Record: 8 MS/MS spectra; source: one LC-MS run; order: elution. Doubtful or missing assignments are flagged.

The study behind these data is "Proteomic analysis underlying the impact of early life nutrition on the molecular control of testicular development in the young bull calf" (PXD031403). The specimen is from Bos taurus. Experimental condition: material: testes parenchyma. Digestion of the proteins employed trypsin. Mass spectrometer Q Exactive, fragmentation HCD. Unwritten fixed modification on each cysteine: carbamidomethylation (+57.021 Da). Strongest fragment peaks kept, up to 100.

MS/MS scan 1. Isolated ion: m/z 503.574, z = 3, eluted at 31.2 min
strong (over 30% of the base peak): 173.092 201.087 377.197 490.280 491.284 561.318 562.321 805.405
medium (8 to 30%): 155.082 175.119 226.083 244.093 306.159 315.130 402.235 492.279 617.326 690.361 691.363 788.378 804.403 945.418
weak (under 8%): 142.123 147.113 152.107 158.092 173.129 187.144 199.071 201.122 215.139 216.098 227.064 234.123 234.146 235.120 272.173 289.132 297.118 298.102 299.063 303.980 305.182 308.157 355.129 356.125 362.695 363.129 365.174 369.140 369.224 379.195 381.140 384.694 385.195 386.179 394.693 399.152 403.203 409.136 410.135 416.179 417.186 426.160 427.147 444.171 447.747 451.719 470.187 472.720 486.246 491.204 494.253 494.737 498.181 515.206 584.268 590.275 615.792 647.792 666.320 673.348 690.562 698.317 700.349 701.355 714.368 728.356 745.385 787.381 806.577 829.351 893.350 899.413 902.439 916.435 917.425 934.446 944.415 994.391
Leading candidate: unassigned
Some peaks fit a peptide that may have been co-isolated: AENEALAMR, charge 2, m/z 502.74; its peaks: 175.12: y1; 201.09: b2; 306.16: y2; 315.13: b3; 377.20: y3; 444.17: b4; 490.28: y4; 515.21: b5; 561.32: y5; 690.36: y6; 804.40: y7

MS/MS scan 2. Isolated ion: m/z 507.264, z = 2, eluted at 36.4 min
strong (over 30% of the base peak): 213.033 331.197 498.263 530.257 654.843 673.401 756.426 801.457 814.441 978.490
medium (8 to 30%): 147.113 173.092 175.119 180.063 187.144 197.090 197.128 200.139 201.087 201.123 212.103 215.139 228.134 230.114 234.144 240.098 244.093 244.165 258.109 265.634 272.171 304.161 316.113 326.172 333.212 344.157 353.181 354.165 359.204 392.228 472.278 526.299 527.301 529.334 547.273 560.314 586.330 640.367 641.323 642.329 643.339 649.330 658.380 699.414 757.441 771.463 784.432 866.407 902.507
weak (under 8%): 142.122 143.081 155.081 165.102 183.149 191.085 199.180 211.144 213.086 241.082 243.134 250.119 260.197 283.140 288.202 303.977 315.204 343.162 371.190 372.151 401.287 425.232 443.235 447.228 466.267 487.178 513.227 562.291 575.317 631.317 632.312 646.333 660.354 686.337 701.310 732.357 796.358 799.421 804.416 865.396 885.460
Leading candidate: QEILPEER (90%)
Monoisotopic mass: 1012.5189 Da; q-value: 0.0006
Fragment matches: 175.12: y1; 304.16: y2; 530.26: y4; 265.63: y4++; 643.34: y5; 756.43: y6; 885.46: y7; 443.24: y7++; 258.11: b2; 371.19: b3; 513.23: y4-NH3; 240.10: b2-H2O; 241.08: b2-NH3; 353.18: b3-H2O; 354.17: b3-NH3; 466.27: b4-H2O; 230.11: a2; 498.26: p-H2O++

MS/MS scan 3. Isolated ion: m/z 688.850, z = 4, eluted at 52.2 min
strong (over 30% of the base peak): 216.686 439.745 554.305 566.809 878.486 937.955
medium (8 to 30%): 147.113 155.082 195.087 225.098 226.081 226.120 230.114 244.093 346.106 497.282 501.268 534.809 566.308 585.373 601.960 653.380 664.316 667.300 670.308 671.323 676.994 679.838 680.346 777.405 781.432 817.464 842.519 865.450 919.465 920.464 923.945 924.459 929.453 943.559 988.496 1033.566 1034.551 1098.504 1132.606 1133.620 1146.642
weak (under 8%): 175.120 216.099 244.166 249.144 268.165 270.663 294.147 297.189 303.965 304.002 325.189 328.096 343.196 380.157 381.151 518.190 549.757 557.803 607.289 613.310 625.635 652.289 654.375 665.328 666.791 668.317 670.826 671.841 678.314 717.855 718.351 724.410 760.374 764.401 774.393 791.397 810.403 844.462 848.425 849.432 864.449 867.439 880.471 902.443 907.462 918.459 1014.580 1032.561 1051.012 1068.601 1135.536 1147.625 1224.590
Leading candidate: GHNGLQGLPGLAGHHGDQGAPGAVGPAGPR (90%)
Monoisotopic mass: 2751.3702 Da; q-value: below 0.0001
Fragment matches: 175.12: y1; 497.28: y5; 249.14: y5++; 554.31: y6; 653.38: y7; 724.41: y8; 781.43: y9; 878.49: y10; 439.75: y10++; 988.50: y22++; 195.09: b2; 607.29: b6; 664.32: b7; 777.41: b8; 902.44: b19++; 601.96: b19+++; 937.96: b20++; 625.64: b20+++; 676.99: b22+++; 764.40: y9-NH3; 810.40: y18-H2O++; 760.37: b8-NH3; 929.45: b20-NH3++; 226.12: internal-GAP; 268.17: internal-GLP; 325.19: internal-GLPG

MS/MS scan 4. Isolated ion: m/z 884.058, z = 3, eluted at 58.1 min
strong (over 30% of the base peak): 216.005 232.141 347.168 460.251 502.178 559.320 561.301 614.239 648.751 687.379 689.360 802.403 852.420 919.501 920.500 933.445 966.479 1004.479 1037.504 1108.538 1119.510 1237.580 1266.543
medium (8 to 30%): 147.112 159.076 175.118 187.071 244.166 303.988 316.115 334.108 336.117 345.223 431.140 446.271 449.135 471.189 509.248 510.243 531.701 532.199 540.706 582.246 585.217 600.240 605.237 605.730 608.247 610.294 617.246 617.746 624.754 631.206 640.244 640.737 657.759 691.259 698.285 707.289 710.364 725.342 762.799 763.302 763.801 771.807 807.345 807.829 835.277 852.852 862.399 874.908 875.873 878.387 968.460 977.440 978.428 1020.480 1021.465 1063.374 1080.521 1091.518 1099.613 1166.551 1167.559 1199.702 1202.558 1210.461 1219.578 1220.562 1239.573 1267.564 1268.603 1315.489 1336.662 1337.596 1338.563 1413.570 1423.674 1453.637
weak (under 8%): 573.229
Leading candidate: QM[Oxidation]REM[Oxidation]EENFSVEAANYQDTIGR (99%)
Monoisotopic mass: 2649.1435 Da; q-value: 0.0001
Fragment matches: 175.12: y1; 232.14: y2; 345.22: y3; 446.27: y4; 561.30: y5; 689.36: y6; 852.42: y7; 966.48: y8; 1037.50: y9; 1108.54: y10; 1237.58: y11; 1336.66: y12; 1423.67: y13; 540.71: b8++; 614.24: b9++; 657.76: b10++; 1413.57: b11; 707.29: b11++; 771.81: b12++; 807.35: b13++; 1020.48: y9-NH3; 510.24: y9-H2O++; 1091.52: y10-NH3; 1219.58: y11-H2O; 1220.56: y11-NH3; 610.29: y11-H2O++; 691.26: b5-NH3; 1063.37: b8-NH3; 531.70: b8-H2O++; 532.20: b8-NH3++; 1210.46: b9-NH3; 605.24: b9-H2O++; 605.73: b9-NH3++; 648.75: b10-H2O++; 698.29: b11-H2O++; 762.80: b12-H2O++; 763.30: b12-NH3++; 878.39: p-NH3+++; 763.80: b12-NH3++ M+1
Apparently also in the isolation window: DAEDAM[Oxidation]DAMDGAVLDGR, charge 2, m/z 884.36; its peaks: 187.07: b2; 316.12: b3; 347.17: y3; 431.14: b4; 460.25: y4; 502.18: b5; 559.32: y5; 687.38: y7; 802.40: y8; 835.28: b8; 933.45: y9; 1004.48: y10; 1119.51: y11; 1266.54: y12

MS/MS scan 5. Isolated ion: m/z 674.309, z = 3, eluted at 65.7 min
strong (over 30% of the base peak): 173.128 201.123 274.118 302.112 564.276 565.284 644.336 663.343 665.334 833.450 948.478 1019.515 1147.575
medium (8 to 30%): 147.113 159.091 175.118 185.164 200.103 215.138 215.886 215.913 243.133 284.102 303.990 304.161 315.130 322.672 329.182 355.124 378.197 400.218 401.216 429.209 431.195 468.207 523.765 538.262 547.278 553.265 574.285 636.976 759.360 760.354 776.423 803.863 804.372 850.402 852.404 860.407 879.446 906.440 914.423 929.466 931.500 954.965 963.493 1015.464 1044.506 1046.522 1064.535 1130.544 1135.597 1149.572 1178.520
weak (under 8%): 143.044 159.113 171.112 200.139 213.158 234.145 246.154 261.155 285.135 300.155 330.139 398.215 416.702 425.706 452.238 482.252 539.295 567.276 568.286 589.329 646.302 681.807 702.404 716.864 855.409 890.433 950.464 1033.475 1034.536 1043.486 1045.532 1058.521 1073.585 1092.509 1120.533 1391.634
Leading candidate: DWLSQNVYTCQVEHNK (90%)
Monoisotopic mass: 2019.9109 Da; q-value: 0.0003
Fragment matches: 147.11: y1; 261.16: y2; 398.22: y3; 914.42: y7; 1015.46: y8; 1178.52: y9; 1391.63: y11; 760.35: y12++; 803.86: y13++; 860.41: y14++; 302.11: b2; 284.10: b2-H2O; 274.12: a2; 159.09: W immonium; 804.37: y13++ M+1
Apparently also in the isolation window: SIQADGLVWGSSK, charge 2, m/z 674.35; its peaks: 201.12: b2; 234.15: y2; 329.18: b3; 378.20: y4; 400.22: b4; 564.28: y5; 663.34: y6; 833.45: y8; 948.48: y9; 1019.52: y10; 1147.58: y11

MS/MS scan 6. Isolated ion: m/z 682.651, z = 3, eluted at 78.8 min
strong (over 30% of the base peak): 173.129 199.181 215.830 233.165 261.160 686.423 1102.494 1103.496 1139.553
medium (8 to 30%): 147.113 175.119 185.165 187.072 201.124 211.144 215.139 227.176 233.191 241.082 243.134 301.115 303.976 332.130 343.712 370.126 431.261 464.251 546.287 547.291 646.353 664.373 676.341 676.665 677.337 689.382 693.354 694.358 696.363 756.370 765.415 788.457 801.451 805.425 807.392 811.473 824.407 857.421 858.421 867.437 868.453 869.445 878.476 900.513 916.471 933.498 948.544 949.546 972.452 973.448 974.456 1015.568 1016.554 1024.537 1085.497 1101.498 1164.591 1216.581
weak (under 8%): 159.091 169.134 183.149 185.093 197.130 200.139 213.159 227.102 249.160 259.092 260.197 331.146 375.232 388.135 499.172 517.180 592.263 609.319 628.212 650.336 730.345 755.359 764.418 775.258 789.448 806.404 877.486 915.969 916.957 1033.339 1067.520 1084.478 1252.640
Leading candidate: EEEEEEEELVDPLTTVR (90%)
Monoisotopic mass: 2044.9324 Da; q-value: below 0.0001
Fragment matches: 175.12: y1; 375.23: y3; 686.42: y6; 343.71: y6++; 801.45: y7; 900.51: y8; 259.09: b2; 388.14: b3; 517.18: b4; 775.26: b6; 1033.34: b8; 756.37: y13-H2O++; 241.08: b2-H2O; 370.13: b3-H2O; 499.17: b4-H2O; 628.21: b5-H2O

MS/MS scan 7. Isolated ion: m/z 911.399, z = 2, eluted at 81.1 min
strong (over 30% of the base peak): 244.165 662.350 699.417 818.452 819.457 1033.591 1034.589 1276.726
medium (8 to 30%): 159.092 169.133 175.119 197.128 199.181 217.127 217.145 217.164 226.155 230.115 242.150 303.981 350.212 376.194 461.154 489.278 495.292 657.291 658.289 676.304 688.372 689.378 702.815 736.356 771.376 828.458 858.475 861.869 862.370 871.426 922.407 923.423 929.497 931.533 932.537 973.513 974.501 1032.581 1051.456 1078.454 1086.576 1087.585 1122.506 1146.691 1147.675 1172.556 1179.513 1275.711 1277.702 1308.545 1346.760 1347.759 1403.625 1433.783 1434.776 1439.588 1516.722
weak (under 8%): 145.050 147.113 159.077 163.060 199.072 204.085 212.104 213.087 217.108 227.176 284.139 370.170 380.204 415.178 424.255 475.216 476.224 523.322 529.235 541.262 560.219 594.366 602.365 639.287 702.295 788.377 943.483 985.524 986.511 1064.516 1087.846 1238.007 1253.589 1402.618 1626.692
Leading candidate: VPWMEQEGPEYWDR (90%)
Monoisotopic mass: 1820.7828 Da; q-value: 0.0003
Fragment matches: 175.12: y1; 476.22: y3; 639.29: y4; 922.41: y7; 1051.46: y8; 1179.51: y9; 1308.55: y10; 1439.59: y11; 861.87: y13++; 197.13: b2; 169.13: a2; 159.09: W immonium; 862.37: y13++ M+1
Apparently also in the isolation window: SATQSAEITIPVTFQAR, charge 2, m/z 910.48; its peaks: 159.08: b2; 475.22: b5; 788.38: b8; 818.45: y7; 931.53: y8; 1032.58: y9

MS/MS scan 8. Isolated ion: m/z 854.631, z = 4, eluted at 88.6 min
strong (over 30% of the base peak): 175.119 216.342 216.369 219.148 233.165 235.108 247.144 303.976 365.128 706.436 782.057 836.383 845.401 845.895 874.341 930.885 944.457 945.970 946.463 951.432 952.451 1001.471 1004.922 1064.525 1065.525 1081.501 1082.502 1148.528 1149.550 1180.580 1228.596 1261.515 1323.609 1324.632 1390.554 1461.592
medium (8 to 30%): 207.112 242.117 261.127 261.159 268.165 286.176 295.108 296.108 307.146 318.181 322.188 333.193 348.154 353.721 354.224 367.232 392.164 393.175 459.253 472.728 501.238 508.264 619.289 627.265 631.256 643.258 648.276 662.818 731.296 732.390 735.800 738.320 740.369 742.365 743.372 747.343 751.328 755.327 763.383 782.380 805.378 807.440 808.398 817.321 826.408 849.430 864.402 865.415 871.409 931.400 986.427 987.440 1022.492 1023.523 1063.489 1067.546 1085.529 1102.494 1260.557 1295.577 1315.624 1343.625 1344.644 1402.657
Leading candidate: LFPAGLDQTDM[Oxidation]HGDSEYNIM[Oxidation]FGPDICGPGTK (90%)
Monoisotopic mass: 3414.4843 Da; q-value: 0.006
Fragment matches: 459.25: y5; 619.29: y6; 944.46: y9; 472.73: y9++; 1001.47: y10; 501.24: y10++; 1148.53: y11; 1295.58: y12; 951.43: y17++; 261.16: b2; 233.17: a2
Apparently also in the isolation window: VFAECNDESFWFR, charge 2, m/z 853.87; its peaks: 175.12: y1; 247.14: b2; 318.18: b3; 322.19: y2; 508.26: y3; 742.37: y5; 871.41: y6